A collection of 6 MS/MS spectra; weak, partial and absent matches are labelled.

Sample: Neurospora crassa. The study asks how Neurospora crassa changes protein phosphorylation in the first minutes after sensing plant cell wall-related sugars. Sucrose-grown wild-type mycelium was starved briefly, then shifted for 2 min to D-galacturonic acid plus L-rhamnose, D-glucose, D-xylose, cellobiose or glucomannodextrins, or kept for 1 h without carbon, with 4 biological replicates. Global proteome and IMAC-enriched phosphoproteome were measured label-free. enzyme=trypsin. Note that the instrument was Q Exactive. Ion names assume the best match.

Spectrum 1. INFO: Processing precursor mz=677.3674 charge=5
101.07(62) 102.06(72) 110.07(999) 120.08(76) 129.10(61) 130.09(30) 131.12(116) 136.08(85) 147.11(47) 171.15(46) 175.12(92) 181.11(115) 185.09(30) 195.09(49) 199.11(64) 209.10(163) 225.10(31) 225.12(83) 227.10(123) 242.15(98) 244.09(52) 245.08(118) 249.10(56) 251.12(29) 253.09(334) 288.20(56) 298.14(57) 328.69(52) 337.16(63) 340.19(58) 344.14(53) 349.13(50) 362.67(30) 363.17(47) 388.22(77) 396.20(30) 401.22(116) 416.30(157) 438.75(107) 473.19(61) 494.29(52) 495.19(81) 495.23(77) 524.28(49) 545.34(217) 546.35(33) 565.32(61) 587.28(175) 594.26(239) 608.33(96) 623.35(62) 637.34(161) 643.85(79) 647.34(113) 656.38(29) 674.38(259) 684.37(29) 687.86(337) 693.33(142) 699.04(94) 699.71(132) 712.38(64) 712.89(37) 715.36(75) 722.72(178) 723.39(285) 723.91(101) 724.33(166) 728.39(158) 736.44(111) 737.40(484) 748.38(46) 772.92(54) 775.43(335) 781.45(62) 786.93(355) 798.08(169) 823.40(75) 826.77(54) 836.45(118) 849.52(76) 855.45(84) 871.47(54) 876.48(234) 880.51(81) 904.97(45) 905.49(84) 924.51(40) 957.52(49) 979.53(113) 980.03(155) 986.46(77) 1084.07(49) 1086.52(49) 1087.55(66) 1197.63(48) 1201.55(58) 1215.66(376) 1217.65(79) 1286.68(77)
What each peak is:
y1+ +K: 147.11
y3+ +LR: 416.30
y4+ +E: 545.34
y5+ +E: 674.38
y6+ +T: 775.43
y6++: 388.22
y7+ +T: 876.48
y7++: 438.75
y10+ +PEI: 1215.66
y10++: 608.33
y11+ +A: 1286.68
y11++: 643.85
y12++ +H: 712.38
y15++ +SAQ: 855.45
y16++ +V: 904.97
y22+++: 826.77
b2+ +HD: 253.09
b5+ +NGA: 495.19
b6+ +V: 594.26
b7+ +V: 693.33
b12++: 637.34
b13++ +T: 687.86
b14++ +V: 737.40
b15++ +V: 786.93
b16++ +V: 836.45
b19++ +SAQ: 979.53
b20+++ +H: 699.04
b21+++ +A: 722.72
b23+++ +PE: 798.08
y1-H2O+: 129.10
y1-NH3+: 130.09
y5-H2O+: 656.38
y5-H2O++: 328.69
y10-H2O+: 1197.63
b3-H2O+: 349.13
b14-H2O++: 728.39
b17-NH3++: 871.47
a2+: 225.10
int(HA-CO): 181.11
int(PE-CO): 199.11
int(HA): 209.10
int(PE): 227.10
int(APE): 298.14
int(AQH): 337.16
int(PEI): 340.19
Imm-Q: 101.07
Imm-E: 102.06
Imm-H: 110.07
b19++ isotope: 980.03
ID: HDNGAVVPLRVDTVVVSAQHAPEITTEELRK as its M+2 isotope (prob. 0.99)
Formula: C146H242N44O48; Intensity explained: 66%; Cleavages seen: 20 of 30; Taxon: Neurospora crassa

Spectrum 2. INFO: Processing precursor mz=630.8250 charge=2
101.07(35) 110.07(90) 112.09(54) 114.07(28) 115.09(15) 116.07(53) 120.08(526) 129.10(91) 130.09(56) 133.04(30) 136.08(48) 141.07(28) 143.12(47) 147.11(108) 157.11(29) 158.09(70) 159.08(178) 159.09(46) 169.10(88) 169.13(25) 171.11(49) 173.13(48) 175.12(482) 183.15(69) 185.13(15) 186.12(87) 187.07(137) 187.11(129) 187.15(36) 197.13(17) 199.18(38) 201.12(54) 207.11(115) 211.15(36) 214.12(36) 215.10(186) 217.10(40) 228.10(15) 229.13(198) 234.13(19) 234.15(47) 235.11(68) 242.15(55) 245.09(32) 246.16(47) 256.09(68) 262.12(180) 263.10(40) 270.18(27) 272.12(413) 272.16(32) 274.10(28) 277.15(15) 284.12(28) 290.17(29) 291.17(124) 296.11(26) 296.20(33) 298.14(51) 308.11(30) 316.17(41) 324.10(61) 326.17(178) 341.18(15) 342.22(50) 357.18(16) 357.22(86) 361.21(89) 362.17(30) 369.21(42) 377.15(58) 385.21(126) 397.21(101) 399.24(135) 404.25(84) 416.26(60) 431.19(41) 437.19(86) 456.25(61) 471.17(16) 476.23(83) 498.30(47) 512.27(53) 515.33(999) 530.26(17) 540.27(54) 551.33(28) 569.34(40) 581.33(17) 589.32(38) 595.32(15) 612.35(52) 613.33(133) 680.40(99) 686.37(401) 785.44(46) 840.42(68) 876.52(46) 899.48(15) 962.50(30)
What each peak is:
y1+ +K: 147.11
y2+ +E[Methyl]: 290.17
y3+ +A: 361.21
y4+ +D: 476.23
y5+ +L: 589.32
y6+ +P: 686.37
y7+ +V: 785.44
y8+ +N: 899.48
b2+ +VD: 215.10
b3+ +F: 362.17
y1-H2O+: 129.10
y1-NH3+: 130.09
y2-H2O+: 272.16
a2+: 187.11
int(PLD): 326.17
int(DFN): 377.15
int(PLDA): 397.21
int(PLDAE[Methyl]): 540.27
Imm-F: 120.08
ID: VDFNVPLDAE[Methyl]K (prob. 0.90)
Formula: C57H89N13O19; Mass error: -3.4 ppm; Intensity explained: 27%; Cleavages seen: 9 of 10; Taxon: Neurospora crassa

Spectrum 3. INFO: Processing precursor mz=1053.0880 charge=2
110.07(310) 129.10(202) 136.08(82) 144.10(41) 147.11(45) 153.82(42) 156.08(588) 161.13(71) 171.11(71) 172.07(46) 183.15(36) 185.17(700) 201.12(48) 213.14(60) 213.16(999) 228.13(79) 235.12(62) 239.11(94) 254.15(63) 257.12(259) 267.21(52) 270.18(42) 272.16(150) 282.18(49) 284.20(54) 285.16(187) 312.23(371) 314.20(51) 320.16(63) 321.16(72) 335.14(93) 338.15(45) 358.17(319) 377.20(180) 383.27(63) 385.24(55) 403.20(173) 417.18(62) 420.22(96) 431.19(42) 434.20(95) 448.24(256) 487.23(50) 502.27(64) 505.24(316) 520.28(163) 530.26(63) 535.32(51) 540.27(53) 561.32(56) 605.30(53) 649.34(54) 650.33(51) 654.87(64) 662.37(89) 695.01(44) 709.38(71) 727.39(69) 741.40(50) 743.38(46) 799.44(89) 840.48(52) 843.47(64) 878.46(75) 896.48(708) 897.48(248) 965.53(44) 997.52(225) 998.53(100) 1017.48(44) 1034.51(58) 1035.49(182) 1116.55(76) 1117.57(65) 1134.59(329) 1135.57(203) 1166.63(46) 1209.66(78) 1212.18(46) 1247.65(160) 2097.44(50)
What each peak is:
y1+ +K: 147.11
y3+ +SE[Methyl]: 377.20
y4+ +A: 448.24
y5+ +L: 561.32
y6+ +T: 662.37
y7+ +H: 799.44
y8+ +P: 896.48
y9+ +T: 997.52
y10+ +H: 1134.59
y11+ +I: 1247.65
y17++: 897.48
b2+ +VI: 213.16
b3+ +V: 312.23
b4+ +A: 383.27
y1-H2O+: 129.10
y2-H2O+: 272.16
y8-H2O+: 878.46
y10-NH3+: 1117.57
b8-H2O+: 727.39
b9-H2O+: 840.48
a2+: 185.17
int(VA): 171.11
int(SL): 201.12
int(PH): 235.12
int(HT): 239.11
int(IVA): 284.20
int(IVAT): 385.24
Imm-H: 110.07
ID: VIVATSSSLIHTPHTLASE[Methyl]K (prob. 0.90)
Formula: C93H157N25O30; Mass error: +4.1 ppm; Intensity explained: 54%; Cleavages seen: 13 of 19; Taxon: Neurospora crassa

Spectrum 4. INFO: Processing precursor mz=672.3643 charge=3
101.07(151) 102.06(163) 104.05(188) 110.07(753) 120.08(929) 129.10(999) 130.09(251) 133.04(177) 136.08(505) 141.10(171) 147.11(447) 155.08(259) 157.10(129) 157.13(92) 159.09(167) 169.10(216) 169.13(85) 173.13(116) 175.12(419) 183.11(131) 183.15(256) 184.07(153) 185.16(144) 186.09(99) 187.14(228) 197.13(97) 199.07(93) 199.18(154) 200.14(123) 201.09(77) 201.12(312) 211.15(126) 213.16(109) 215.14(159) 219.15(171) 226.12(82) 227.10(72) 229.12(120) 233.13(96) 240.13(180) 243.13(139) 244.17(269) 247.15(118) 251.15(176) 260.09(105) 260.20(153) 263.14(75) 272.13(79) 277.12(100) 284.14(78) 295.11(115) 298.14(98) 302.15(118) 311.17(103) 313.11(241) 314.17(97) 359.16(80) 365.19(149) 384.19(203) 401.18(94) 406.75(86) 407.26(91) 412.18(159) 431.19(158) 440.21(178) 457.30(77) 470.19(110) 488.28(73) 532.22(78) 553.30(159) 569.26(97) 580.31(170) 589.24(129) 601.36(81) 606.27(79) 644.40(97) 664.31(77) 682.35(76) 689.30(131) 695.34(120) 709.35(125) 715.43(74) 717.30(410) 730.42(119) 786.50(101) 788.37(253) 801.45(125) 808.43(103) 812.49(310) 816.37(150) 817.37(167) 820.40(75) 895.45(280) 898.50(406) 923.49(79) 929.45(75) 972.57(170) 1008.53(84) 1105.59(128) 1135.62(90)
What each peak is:
y1+ +K: 147.11
y2+ +L: 260.20
y3++ +I: 187.14
y6+ +AAE: 644.40
y7+ +A: 715.43
y8+ +P: 812.49
y8++: 406.75
b2+ +EV: 229.12
y1-H2O+: 129.10
y1-NH3+: 130.09
b3-H2O+: 298.14
b5-H2O+: 470.19
b6-H2O+: 569.26
b7-H2O+: 682.35
a1+: 102.06
a2+: 201.12
int(APG): 226.12
int(PAA): 240.13
int(SDG): 260.09
int(DGV): 272.13
int(PGF): 302.15
int(PAAA): 311.17
int(AEI): 314.17
int(VSDG): 359.16
int(PGFE): 431.19
int(PAAAE): 440.21
int(PAAAEI): 553.30
Imm-F: 120.08
ID: EVSDGVIAPGFEPAAAEILK as its M+2 isotope (prob. 0.85)
Formula: C91H145N21O30; Intensity explained: 34%; Cleavages seen: 7 of 19; Taxon: Neurospora crassa

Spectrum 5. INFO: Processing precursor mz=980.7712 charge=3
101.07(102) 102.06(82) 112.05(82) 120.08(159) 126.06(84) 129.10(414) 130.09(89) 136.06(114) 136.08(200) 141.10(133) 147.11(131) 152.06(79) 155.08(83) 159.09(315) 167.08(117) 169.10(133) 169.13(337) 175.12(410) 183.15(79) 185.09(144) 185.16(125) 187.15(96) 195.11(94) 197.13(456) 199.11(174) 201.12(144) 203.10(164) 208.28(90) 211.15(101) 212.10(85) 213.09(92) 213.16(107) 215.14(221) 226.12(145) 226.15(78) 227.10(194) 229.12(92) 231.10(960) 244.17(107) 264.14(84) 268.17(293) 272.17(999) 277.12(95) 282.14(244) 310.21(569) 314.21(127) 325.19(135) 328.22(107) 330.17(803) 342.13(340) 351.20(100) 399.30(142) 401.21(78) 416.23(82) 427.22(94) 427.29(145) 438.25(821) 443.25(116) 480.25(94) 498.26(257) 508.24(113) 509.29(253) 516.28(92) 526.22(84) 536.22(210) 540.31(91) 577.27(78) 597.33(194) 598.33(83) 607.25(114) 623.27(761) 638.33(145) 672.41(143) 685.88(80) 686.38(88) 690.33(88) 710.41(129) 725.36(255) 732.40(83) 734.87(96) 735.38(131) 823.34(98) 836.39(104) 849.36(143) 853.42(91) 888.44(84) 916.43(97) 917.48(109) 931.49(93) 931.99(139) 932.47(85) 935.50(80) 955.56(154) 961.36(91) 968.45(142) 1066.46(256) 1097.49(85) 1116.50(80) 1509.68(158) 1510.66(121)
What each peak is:
y1+ +R: 175.12
y2+ +P: 272.17
y4+ +PS[Phospho]: 536.22
y7+ +SEA: 823.34
b2+ +TE: 231.10
b3+ +V: 330.17
b4+ +L: 443.25
b5+ +P: 540.31
b7+ +VA: 710.41
y4-H3PO4+: 438.25
y5-H3PO4+: 509.29
y6-H3PO4+: 638.33
y7-H3PO4+: 725.36
y8-H3PO4+: 853.42
y8-H3PO4++: 427.22
y9-H3PO4+: 968.45
y10-H3PO4+: 1097.49
y13-H3PO4+: 1509.68
y19-H3PO4++: 1066.46
b2-H2O+: 213.09
a2+: 203.10
int(PPS-H2O): 264.14
int(PVA): 268.17
int(PPS): 282.14
int(VLP): 310.21
int(PED): 342.13
int(PPSPE): 508.24
int(PSPED): 526.22
int(PPSPED): 623.27
Imm-Q: 101.07
Imm-E: 102.06
Imm-W: 159.09
ID: TEVLPVAPPSPEDPEWEDQSEAPS[Phospho]PR as its M+1 isotope (prob. 0.70)

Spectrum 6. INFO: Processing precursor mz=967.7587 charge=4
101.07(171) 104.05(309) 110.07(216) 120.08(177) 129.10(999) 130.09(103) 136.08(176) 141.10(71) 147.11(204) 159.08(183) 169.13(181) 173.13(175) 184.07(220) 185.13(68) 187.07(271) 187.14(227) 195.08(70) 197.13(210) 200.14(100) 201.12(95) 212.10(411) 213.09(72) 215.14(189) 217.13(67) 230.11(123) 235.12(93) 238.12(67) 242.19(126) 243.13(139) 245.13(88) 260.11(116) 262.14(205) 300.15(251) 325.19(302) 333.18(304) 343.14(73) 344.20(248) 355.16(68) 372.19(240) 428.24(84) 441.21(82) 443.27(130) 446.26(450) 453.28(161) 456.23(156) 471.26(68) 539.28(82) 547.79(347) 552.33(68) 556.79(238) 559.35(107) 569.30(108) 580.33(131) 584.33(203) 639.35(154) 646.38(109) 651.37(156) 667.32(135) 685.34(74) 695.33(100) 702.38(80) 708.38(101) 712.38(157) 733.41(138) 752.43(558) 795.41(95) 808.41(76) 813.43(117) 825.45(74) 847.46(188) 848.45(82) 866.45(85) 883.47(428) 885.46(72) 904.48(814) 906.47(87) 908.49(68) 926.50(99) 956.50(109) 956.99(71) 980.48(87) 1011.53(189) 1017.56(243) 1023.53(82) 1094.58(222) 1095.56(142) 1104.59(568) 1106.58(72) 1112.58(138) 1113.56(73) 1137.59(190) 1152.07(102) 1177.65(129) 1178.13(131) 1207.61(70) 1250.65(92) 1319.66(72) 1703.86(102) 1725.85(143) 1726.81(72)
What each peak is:
y1+ +K: 147.11
y2+ +D: 262.14
y3+ +A: 333.18
y4+ +L: 446.26
y5+ +I: 559.35
y6+ +S: 646.38
y7+ +S: 733.41
y8+ +N: 847.46
y9+ +G: 904.48
y10+ +I: 1017.56
y11+ +S: 1104.59
y19++: 956.50
b2+ +DA: 187.07
b3+ +I: 300.15
b6+ +KPN: 639.35
b7+ +L: 752.43
b8+ +M: 883.47
b9+ +Q: 1011.53
b10+ +T: 1112.58
b10++: 556.79
y1-H2O+: 129.10
y1-NH3+: 130.09
b8-NH3+: 866.45
b10-H2O+: 1094.58
b10-H2O++: 547.79
a2+: 159.08
int(PV-CO): 169.13
int(IS-CO): 173.13
int(AI): 185.13
int(TL-CO): 187.14
int(PV): 197.13
int(IS): 201.12
int(PN): 212.10
int(TL): 215.14
int(PF-CO): 217.13
int(QT): 230.11
int(IK): 242.19
int(LE): 243.13
int(PF): 245.13
int(MQ): 260.11
int(PNL): 325.19
int(PVF): 344.20
int(PVFV): 443.27
int(IKPN): 453.28
int(PNLM): 456.23
int(PVFVH): 580.33
int(PVFVHA): 651.37
int(PNLMQT): 685.34
Imm-Q: 101.07
Imm-M: 104.05
Imm-H: 110.07
Imm-F: 120.08
ID: DAIKPNLMQTLEGTPVFVHAGPFANISIGNSSILADK as its M+2 isotope (prob. 0.60); DAIKPNLMQTLEGTPVFVHAGPFAN[Deamidated]ISIGNSSILADK as its M+1 isotope (prob. 0.35)
Taxon: Neurospora crassa